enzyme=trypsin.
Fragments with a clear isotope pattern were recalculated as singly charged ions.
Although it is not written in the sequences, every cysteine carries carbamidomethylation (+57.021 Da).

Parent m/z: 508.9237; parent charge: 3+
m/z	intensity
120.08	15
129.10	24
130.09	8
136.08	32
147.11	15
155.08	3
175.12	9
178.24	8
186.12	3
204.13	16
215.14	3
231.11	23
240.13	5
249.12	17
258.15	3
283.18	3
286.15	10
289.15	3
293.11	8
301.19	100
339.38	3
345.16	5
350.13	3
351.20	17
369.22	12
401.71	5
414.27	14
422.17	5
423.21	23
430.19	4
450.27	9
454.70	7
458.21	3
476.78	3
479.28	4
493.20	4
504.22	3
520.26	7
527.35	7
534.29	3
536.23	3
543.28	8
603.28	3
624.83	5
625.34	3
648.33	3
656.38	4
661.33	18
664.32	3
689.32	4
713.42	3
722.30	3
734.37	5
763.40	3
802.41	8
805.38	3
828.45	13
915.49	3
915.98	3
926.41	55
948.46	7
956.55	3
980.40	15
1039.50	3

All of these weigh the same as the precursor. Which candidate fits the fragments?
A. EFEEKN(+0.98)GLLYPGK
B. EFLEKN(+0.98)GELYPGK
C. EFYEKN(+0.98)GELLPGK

(C)

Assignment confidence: 99%
Assigned peaks:
120.08  Imm-F
129.10  y1-H2O
130.09  y1-NH3
136.08  Imm-Y
147.11  y1
155.08  PG internal
186.12  y2-H2O
204.13  y2
240.13  EK-H2O internal
249.12  a2
258.15  EK internal
283.18  y3-H2O
293.11  YE internal
301.19  y3
414.27  y4
422.17  b3-H2O
430.19  EKN(+0.98)G internal
527.35  y5
534.29  y10-H2O++
536.23  YEKN(+0.98) internal
624.83  y11++
661.33  b11++
713.42  y7
828.45  y8
956.55  y9
980.40  b8-H2O